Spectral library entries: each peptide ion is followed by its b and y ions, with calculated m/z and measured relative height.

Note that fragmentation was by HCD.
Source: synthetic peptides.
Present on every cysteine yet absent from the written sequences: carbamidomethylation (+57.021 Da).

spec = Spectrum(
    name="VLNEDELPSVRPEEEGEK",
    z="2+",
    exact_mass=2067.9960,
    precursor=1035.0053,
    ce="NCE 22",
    data={147.113: (15, "y1"), 333.177: (33, "y3"), 462.219: (17, "y4"), 571.272: (22, "b5"), 591.262: (16, "y5"), 700.315: (21, "b6"), 749.873: (17, "y13^2"), 807.386: (13, "y14^2"), 813.399: (38, "b7"), 817.357: (10, "y7"), 871.908: (13, "y15^2"), 928.929: (52, "y16^2"), 961.953: (22, "b17^2"), 973.458: (23, "y8"), 985.471: (15, "y17^2"), 1096.552: (13, "b10"), 1252.653: (12, "b11"), 1256.612: (100, "y11"), 1369.696: (22, "y12"), 1478.749: (8, "b13"), 1498.738: (15, "y13"), 1607.791: (12, "b14"), 1613.765: (8, "y14"), 1736.834: (12, "b15")}
)

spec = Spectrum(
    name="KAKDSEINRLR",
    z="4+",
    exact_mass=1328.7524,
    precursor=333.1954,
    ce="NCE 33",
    data={175.119: (100, "y1"), 200.139: (10, "b2"), 222.656: (4, "y3^2"), 279.677: (16, "y4^2"), 288.203: (24, "y2"), 336.219: (63, "y5^2"), 377.547: (7, "y9^3"), 400.741: (31, "y6^2"), 444.257: (81, "y7^2"), 501.770: (96, "y8^2"), 558.347: (38, "y4"), 565.817: (15, "y9^2")}
)

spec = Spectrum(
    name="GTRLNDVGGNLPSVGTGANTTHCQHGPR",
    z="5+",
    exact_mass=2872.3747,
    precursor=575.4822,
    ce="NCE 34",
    data={159.076: (9, "b2"), 175.119: (11, "y1"), 233.630: (1, "y4^2"), 272.172: (9, "y2"), 315.178: (9, "b3"), 365.170: (2, "y9^3"), 377.674: (3, "y6^2"), 378.704: (3, "b7^2"), 403.184: (1, "y10^3"), 407.214: (2, "b8^2"), 428.262: (3, "b4"), 435.725: (2, "b9^2"), 445.871: (2, "y12^3"), 446.204: (14, "y7^2"), 466.252: (14, "y4"), 479.553: (1, "y13^3"), 492.746: (6, "b10^2"), 496.728: (8, "y8^2"), 542.305: (10, "b5"), 547.251: (10, "y9^2"), 549.289: (16, "b11^2"), 592.945: (31, "y17^3"), 594.311: (10, "y5"), 604.273: (17, "y10^2"), 639.791: (10, "y11^2"), 657.331: (100, "b6"), 668.302: (32, "y12^2"), 718.826: (15, "y13^2"), 739.691: (3, "y22^3"), 747.337: (72, "y14^2"), 754.341: (20, "y6"), 756.400: (15, "b7"), 796.871: (31, "y15^2"), 813.421: (7, "b8"), 840.387: (31, "y16^2"), 870.443: (10, "b9"), 888.913: (41, "y17^2"), 891.400: (16, "y7"), 984.486: (37, "b10"), 992.448: (9, "y8"), 1093.496: (5, "y9"), 1097.570: (6, "b11"), 1207.539: (5, "y10"), 1278.576: (2, "y11")}
)

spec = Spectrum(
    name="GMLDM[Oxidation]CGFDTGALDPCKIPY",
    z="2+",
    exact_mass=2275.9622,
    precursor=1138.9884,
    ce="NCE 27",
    data={189.069: (1, "b2"), 279.134: (100, "y2"), 392.218: (9, "y3"), 417.180: (1, "b4"), 564.216: (6, "b5"), 724.246: (6, "b6"), 777.396: (26, "y6"), 781.268: (1, "b7"), 892.423: (8, "y7"), 928.336: (6, "b8"), 943.383: (3, "b17^2"), 999.925: (37, "b18^2"), 1043.363: (6, "b9"), 1048.451: (4, "b19^2"), 1133.566: (4, "y10"), 1144.411: (4, "b10"), 1201.432: (1, "b11"), 1234.614: (3, "y11"), 1272.469: (4, "b12"), 1349.641: (5, "y12"), 1385.553: (6, "b13"), 1500.580: (19, "b14"), 1553.730: (1, "y14")}
)

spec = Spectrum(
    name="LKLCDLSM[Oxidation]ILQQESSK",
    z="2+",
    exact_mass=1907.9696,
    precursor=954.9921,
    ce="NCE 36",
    data={147.113: (34, "y1"), 234.145: (24, "y2"), 242.186: (95, "b2"), 321.177: (90, "y3"), 355.270: (38, "b3"), 450.219: (25, "y4"), 578.278: (27, "y5"), 630.328: (27, "b5"), 706.337: (84, "y6"), 819.421: (100, "y7"), 977.479: (24, "b8"), 1166.572: (36, "y10")}
)

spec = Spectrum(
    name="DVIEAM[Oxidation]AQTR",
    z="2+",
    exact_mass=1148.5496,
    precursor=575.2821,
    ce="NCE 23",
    data={175.119: (4, "y1"), 215.103: (54, "b2"), 276.167: (10, "y2"), 311.652: (1, "y5^2"), 328.187: (30, "b3"), 347.171: (3, "y6^2"), 404.225: (7, "y3"), 411.692: (4, "y7^2"), 457.229: (14, "b4"), 468.234: (100, "y8^2"), 475.262: (13, "y4"), 517.769: (1, "y9^2"), 528.266: (5, "b5"), 622.298: (16, "y5"), 675.302: (3, "b6"), 693.335: (38, "y6"), 746.339: (2, "b7"), 822.377: (49, "y7"), 874.398: (1, "b8"), 935.461: (18, "y8"), 975.445: (1, "b9")}
)